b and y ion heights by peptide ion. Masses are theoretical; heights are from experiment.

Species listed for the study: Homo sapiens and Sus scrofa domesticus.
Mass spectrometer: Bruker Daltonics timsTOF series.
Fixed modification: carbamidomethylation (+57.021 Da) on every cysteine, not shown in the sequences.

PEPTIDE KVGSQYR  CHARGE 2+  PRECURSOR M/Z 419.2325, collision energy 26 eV
338.182 28 y2+
466.241 20 y3+
553.273 18 y4+
610.294 100 y5+
709.363 58 y6+

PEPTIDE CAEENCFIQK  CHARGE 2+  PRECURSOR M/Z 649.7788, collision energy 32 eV
232.075 55 b2+
275.171 72 y2+
361.118 81 b3+
388.255 100 y3+
490.160 71 b4+
535.324 54 y4+
604.203 17 b5+
695.354 71 y5+
764.234 24 b6+
809.397 76 y6+
911.302 19 b7+
938.440 8 y7+
1024.386 46 b8+
1067.483 71 y8+
1138.520 34 y9+

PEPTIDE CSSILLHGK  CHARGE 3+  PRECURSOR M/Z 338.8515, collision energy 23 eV
248.070 47 b2+
335.102 39 b3+
340.726 37 y6++
341.193 100 y3+
448.186 48 b4+
454.277 48 y4+
567.361 91 y5+
680.445 25 y6+
767.477 31 y7+

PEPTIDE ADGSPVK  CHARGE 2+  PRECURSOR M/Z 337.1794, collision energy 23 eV
244.093 42 b3+
343.234 44 y3+
428.178 24 b5+
430.266 26 y4+
487.287 100 y5+
602.314 98 y6+

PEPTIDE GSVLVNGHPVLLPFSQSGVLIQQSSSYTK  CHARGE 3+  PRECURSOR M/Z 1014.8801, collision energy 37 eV
411.224 35 y3+
456.282 16 b5+
498.256 37 y4+
537.309 35 b11++
585.288 20 y5+
655.851 58 y12++
672.320 49 y6+
699.367 6 y13++
715.911 58 b14++
764.405 27 b8+
800.378 40 y7+
823.457 41 b16++
928.437 69 y8+
928.973 37 y17++
945.018 39 b19++
960.526 13 b10+
1041.521 52 y9+
1042.057 56 y19++
1073.610 22 b11+
1122.131 100 b22++
1154.605 22 y10+
1186.160 25 b23++
1186.694 6 b12+
1253.674 29 y11+
1273.192 37 b25++
1294.179 40 y24++
1310.695 34 y12+

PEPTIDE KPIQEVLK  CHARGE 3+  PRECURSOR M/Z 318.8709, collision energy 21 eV
226.155 85 b2+
260.197 100 y2+
339.239 90 b3+
359.265 41 y3+
467.298 52 b4+
488.308 62 y4+
596.340 81 b5+
616.366 65 y5+
695.409 46 b6+
729.451 75 y6+

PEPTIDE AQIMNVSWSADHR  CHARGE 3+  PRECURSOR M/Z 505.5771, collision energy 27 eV
312.178 38 y2+
313.187 71 b3+
498.242 61 y4+
536.252 90 y9++
585.274 65 y5+
601.772 100 y10++
657.339 61 b6+
658.314 100 y11++
771.353 90 y6+
858.385 96 y7+
1071.497 9 y9+